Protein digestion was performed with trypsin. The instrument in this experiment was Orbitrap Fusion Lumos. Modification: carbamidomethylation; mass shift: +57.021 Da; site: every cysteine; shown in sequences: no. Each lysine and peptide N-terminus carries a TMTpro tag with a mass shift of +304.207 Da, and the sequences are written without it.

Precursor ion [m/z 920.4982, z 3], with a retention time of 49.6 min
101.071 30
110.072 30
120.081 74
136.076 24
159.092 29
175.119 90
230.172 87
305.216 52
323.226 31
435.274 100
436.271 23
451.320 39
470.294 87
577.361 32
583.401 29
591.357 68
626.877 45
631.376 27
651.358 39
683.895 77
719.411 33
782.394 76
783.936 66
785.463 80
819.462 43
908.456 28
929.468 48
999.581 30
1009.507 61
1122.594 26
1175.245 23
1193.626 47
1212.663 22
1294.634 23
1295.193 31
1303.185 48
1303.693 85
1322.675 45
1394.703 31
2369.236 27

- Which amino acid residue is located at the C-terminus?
  R = arginine.

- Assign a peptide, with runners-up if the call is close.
  KSDLEANAEALTQETDFLR
Match confidence: 99%

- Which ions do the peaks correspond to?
  175.119 y1, 435.274 y3, 651.358 y5, 908.456 y7, 1009.507 y8, 1122.594 y9, 1193.626 y10, 1322.675 y11, 470.294 b3++, 591.357 b5++, 626.877 b6++, 683.895 b7++, 719.411 b8++, 783.936 b9++, 819.462 b10++, 101.071 immonium Q, 120.081 immonium F, 305.216 whole tag